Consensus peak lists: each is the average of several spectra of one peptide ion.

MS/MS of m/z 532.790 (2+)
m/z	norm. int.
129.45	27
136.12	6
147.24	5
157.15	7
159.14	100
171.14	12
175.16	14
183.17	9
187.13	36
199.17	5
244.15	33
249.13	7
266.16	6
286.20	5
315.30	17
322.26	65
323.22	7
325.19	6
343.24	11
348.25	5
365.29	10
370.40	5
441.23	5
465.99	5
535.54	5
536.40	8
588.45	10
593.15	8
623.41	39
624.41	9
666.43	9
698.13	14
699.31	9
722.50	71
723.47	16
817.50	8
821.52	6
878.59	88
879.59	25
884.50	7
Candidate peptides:
1) SVGVVSVDFR (prob. 99%)
Chemical formula: C47H77N13O15
Calculated mass: 1063.5662 Da
Residues the ladder does not order: S1-V2, V7-D8
Assignments:
y1-H2O	157.15
a2	159.14
y1	175.16
b2	187.13
b3	244.15
a4	315.30
y2	322.26
b4-H2O	325.19
b4	343.24
y4	536.40
y5	623.41
y5 isotope	624.41
y6	722.50
y6 isotope	723.47
y7	821.52
y8	878.59
y8 isotope	879.59

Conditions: Organism of origin: Zea mays. The data were collected using HCD fragmentation. Fragments were measured at unit resolution, so match them within 0.5 m/z.